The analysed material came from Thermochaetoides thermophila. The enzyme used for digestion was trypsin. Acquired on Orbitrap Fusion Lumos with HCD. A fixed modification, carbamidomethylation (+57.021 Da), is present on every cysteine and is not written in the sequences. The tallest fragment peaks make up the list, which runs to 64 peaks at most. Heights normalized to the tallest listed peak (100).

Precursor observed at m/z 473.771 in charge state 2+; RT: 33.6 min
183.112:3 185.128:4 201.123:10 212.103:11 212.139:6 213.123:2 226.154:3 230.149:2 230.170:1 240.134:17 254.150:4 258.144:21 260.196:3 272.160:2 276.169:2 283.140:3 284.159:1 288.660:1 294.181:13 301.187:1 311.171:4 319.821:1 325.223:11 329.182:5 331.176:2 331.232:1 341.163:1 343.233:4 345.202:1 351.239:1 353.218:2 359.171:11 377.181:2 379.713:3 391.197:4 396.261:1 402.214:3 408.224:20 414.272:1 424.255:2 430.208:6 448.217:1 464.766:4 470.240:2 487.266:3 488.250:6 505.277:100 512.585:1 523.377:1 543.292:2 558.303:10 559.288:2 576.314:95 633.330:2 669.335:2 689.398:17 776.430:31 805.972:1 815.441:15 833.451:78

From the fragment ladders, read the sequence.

The precursor is at m/z 473.771, its charge is 2+, and its neutral mass is 945.527 Da.

y ions, from the C-terminus, starting at water plus a proton (19.018):
y2 294.181: +275.163 = a gap that could be F + K
y3 408.224: +114.043 = N
y4 505.277: +97.053 = P
y5 576.314: +71.037 = A
y6 689.398: +113.084 = L/I
y7 776.430: +87.032 = S
y8 833.451: +57.021 = G
Final y -> MH+: 113.08 = L/I

Result: LGSLAPN[275.163 Da], incomplete where a mass is shown. Read L as L or I.

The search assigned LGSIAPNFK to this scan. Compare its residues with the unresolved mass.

FK weighs 275.163, for the gap of 275.163.
Peptide mass: 945.528 Da (calculated).

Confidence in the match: 0.99
Peak annotations:
mz,ion
183.112,int SI-H2O
185.128,int IA
201.123,int SI
212.103,int PN
230.149,a3
240.134,b3-H2O
254.150,int SIA-H2O
258.144,b3
272.160,int SIA
276.169,y2-H2O
283.140,int APN
288.660,y5++
294.181,y2
329.182,int GSIA
345.202,y6++
353.218,b4-H2O
359.171,int PNF
379.713,y7-H2O++
391.197,y3-NH3
408.224,y3
424.255,b5-H2O
430.208,int APNF
464.766,precursor-H2O++
487.266,y4-H2O
488.250,y4-NH3
505.277,y4
559.288,y5-NH3
576.314,y5
689.398,y6
776.430,y7
815.441,y8-H2O
833.451,y8